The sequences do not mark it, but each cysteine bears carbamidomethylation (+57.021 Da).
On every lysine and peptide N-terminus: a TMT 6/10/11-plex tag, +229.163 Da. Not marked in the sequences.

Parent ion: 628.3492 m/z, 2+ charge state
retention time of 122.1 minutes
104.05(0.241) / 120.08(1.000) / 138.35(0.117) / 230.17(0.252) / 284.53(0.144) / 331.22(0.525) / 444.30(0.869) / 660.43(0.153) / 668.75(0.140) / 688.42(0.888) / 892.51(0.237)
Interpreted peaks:
mz,ion
104.05,immonium M
120.08,immonium F
230.17,cleaved tag
331.22,b1
444.30,b2
660.43,a4
688.42,b4
892.51,b6
Interpretation: TIPFFGTML
Probability: 0.99
Modified residues: only the fixed ones; Chemical formula: C58[13C]4H95N10[15N]O14S; Theoretical neutral mass: 1254.6885 Da; Mass error: -3.7 ppm; Share of listed intensity explained: 91%; Taxon: Danio rerio; Precursor neutral mass: 1254.684 Da; Specificity: one end was not made by the enzyme; Order taken from the database: P3-F4, F5-G6, T7-L9

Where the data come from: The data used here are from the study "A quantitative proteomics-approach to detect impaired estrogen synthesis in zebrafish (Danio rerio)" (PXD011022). This sample is of Danio rerio origin. Sample conditions: material: liver; time: 21 days exposure. Enzyme used for proteolysis: trypsin. Tandem mass spectra were obtained on Q Exactive.